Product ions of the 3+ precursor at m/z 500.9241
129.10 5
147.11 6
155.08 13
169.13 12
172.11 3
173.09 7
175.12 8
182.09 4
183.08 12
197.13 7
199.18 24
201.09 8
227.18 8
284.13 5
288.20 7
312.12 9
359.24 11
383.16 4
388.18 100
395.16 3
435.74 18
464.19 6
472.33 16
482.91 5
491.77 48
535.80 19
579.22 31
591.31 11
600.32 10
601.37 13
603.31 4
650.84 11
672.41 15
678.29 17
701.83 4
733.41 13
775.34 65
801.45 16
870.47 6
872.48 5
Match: EATESLHGDISTLK, probability 90%
Modified residues: none
Chemical formula: C63H105N17O25
Matched intensity: 22%
Backbone bonds with an ion: 6 of 13
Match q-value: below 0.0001
Measured neutral mass: 1499.750 Da
Ions assigned:
* 129.10 = y1-H2O
* 147.11 = y1
* 173.09 = a2
* 183.08 = b2-H2O
* 201.09 = b2
* 284.13 = b3-H2O
* 435.74 = y8(2+)
* 535.80 = y10(2+)
* 591.31 = y11-H2O(2+)
* 600.32 = y11(2+)
* 650.84 = y12(2+)
* 733.41 = y7
* 870.47 = y8
Further peaks fit a co-eluting peptide: QAEAELALR [z=2] - y1 175.12, y2 288.20, y3 359.24, y4 472.33, y5 601.37, y6 672.41, y7 801.45, y8 872.48

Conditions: The sample under study is from Cricetulus griseus. The sample: strain: CHO-K1GS (non-antibody producing); material: cell pellet; medium: CD FortiCHO with 4 mM L-glutamine; treatment: cycloheximide before harvest; dose: 100 µg/ml for 5 min; time: 96 h (exponential phase). Digestion: trypsin. MS/MS on Orbitrap Eclipse, fragmentation by HCD.